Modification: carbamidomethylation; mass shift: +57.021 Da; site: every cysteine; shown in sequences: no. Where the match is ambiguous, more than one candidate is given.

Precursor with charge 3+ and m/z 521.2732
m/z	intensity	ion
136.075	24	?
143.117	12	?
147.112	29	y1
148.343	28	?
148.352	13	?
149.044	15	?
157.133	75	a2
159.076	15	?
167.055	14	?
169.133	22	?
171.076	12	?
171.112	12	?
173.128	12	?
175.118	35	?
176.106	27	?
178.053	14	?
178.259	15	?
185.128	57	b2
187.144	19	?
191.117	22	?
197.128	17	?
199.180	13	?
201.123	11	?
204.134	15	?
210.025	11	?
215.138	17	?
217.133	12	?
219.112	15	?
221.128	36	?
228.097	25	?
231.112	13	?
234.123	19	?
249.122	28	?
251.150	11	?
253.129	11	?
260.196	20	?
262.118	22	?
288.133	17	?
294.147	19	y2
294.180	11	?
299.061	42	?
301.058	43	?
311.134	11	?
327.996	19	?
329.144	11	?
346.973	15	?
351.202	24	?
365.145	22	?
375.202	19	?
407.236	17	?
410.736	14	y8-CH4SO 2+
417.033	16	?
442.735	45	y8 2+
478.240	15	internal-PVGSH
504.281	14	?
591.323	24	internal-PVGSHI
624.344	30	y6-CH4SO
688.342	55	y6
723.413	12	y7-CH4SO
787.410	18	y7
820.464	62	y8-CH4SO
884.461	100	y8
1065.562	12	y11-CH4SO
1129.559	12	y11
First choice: IAFTGSTPVGSHIM(ox)K - 0.99
Calculated mass: 1560.7970 Da | Precursor error: +0.5 ppm | Explained intensity: 39% | Bond coverage: 7 of 14 | Precursor neutral mass: 1560.798 Da

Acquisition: Digestion enzyme: trypsin. Precursors were fragmented using HCD; instrument: Orbitrap Fusion Lumos.